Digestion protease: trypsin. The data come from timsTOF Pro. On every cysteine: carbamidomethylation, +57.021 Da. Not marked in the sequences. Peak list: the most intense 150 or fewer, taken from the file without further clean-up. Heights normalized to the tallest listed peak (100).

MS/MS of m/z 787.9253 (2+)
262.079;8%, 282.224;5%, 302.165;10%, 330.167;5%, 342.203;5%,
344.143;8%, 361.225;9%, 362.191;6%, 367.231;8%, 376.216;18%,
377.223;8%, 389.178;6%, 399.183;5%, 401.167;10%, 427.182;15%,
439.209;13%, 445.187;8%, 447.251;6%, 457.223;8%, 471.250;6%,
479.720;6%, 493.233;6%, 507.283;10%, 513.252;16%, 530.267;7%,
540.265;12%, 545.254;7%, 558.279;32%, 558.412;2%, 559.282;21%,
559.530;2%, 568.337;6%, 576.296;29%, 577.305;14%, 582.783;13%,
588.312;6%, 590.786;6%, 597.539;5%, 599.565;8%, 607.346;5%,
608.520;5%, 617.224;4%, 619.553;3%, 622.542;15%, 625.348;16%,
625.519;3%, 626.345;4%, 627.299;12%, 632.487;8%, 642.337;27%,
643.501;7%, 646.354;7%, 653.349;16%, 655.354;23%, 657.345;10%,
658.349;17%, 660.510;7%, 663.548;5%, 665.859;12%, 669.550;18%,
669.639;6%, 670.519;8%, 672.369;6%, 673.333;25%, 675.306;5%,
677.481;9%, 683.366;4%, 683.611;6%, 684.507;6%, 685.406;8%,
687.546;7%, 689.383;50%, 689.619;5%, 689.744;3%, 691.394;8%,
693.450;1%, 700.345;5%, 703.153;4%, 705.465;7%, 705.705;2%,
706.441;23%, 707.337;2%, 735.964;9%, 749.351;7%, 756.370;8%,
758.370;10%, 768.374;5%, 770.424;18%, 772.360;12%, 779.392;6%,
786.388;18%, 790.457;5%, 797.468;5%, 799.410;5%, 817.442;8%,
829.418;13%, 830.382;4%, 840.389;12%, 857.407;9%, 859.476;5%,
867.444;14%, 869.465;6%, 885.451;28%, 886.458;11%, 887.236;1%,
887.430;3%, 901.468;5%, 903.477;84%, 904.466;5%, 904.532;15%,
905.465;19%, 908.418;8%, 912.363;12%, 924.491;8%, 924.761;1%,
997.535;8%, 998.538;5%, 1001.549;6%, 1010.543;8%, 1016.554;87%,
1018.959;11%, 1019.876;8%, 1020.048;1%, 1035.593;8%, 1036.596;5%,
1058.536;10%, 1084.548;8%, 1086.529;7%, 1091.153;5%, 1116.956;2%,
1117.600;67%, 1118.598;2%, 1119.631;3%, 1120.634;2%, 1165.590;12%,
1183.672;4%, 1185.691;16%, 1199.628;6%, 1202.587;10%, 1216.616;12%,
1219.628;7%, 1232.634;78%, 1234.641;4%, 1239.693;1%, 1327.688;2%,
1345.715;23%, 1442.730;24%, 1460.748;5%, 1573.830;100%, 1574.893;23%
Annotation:
  376.216 y4
  447.251 y5 +A
  576.296 y6 +E
  689.383 y7 +L
  903.477 y9 +DV
  1016.554 y10 +L
  1117.600 y11 +T
  1232.634 y12 +D
  1345.715 y13 +I
  1460.748 y14 +D
  342.203 b3 +LDI
  457.223 b4 +D
  558.279 b5 +T
  885.451 b8 +LDV
  770.424 y8-18
  1327.688 y13-18
  1442.730 y14-18
  439.209 b4-18
  540.265 b5-18
  653.349 b6-18
  768.374 b7-18
  867.444 b8-18
  1573.830 p
  330.167 IDT internal
  344.143 DID internal
  445.187 DIDT internal
  377.223 y4 13C
  559.282 b5 13C
  577.305 y6 13C
  886.458 b8 13C
  1118.598 y11 13C
Shortlist:
* LDIDTLDVLEAAGTK selected as M+1, high, 99%
Theoretical neutral mass: 1572.8247 Da